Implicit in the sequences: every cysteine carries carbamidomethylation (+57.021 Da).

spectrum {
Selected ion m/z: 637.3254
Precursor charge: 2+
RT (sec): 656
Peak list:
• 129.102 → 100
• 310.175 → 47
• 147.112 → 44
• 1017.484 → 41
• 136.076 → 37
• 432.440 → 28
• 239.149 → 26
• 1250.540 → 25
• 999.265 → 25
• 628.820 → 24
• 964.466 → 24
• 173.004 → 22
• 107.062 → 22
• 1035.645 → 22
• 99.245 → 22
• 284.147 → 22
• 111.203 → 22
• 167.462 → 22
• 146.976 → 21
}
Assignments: 147.112 -> y1 +K; 310.175 -> y2 +Y; 1017.484 -> y8; 964.466 -> b8; 129.102 -> y1-H2O; 239.149 -> b2-H2O; 628.820 -> parent-NH3^2+; 136.076 -> imm(Y)
Candidates: {"KQSQYETVYK": "good"}
Chemical formula: C57H88N14O19
Mass error: +1.0 ppm
Cleavages seen: 3 of 9
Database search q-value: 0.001
Neutral mass: 1272.636 Da
Stretches of unproven order: K1-Q2, S3-V8

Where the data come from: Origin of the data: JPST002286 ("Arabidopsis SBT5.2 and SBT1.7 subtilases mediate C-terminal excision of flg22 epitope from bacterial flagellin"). Experimental condition: organism: Arabidopsis thaliana; strain: Columbia; material: native 2D gel piece of submerged culture medium; genotype: wild type; medium: B5 liquid medium with 1% sucrose; extract: in-gel Lys-C/trypsin digest. Peptides were generated by digestion with trypsin. Instrument and fragmentation method: Q Exactive, HCD.